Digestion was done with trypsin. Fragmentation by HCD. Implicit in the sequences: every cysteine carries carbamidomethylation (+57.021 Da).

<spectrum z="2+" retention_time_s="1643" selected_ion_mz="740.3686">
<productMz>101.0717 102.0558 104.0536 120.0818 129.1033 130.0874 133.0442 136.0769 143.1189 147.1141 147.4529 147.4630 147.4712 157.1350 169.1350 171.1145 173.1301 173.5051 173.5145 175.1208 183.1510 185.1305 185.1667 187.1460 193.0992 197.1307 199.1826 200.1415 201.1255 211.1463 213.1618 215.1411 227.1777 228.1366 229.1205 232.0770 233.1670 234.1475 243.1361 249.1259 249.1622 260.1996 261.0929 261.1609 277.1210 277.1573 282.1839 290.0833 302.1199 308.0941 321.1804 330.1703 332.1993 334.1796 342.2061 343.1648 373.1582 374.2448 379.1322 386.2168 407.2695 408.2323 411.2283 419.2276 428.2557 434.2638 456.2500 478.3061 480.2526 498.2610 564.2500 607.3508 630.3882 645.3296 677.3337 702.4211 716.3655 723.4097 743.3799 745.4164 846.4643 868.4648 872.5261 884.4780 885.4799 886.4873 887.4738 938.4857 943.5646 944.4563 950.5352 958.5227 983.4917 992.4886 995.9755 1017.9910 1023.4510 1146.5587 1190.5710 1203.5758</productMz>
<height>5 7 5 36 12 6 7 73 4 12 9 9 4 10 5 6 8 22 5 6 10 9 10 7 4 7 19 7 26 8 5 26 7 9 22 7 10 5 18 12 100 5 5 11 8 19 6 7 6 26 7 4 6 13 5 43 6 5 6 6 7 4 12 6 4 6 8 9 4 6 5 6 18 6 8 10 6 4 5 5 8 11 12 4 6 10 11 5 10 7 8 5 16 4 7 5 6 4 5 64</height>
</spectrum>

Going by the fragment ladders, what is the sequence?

The neutral mass of the precursor (m/z 740.3686, 2+) is 1478.723 Da.

y series (read from the C-terminus; start 19.018, water plus a proton):
y1 147.1141: +128.0963 = K
y2 260.1996: +113.0855 = L/I
y3 407.2695: +147.0699 = F
y4 478.3061: +71.0366 = A
y5 607.3508: +129.0447 = E
y7 868.4648: +261.1140 = a gap consistent with F + N
y8 983.4917: +115.0269 = D
y9 1146.5587: +163.0670 = Y
y10 1203.5758: +57.0171 = G
Step from the final y ion to the whole peptide (MH+): 276.15 = a gap consistent with L/I + Y

Stepping through the b ions from the N-terminus, beginning from a proton (1.007):
b2 277.1573: +276.1500 = a gap consistent with L/I + Y
b3 334.1796: +57.0223 = G

These steps get as far as <gap 276.1500>GYD<gap 261.1140>EAFLK, leaving the gaps open. L = Leu or Ile.

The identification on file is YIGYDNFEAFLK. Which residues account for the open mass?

YI weighs 276.147, for the gap of 276.1500.
NF weighs 261.111, for the gap of 261.1140.
Calculated mass 1478.708 Da; observed 1478.723 Da.

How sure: 0.99
Peak identities: immonium E 102.0558, immonium F 120.0818, y1-H2O+ 129.1033, y1-NH3+ 130.0874, immonium Y 136.0769, y1+ 147.1141, a2+ 249.1622, y2+ 260.1996, b2+ 277.1573, internal AFL 332.1993, b3+ 334.1796, y3+ 407.2695, y4+ 478.3061, y5+ 607.3508, y7+ 868.4648, y8+ 983.4917, y9+ 1146.5587, y10+ 1203.5758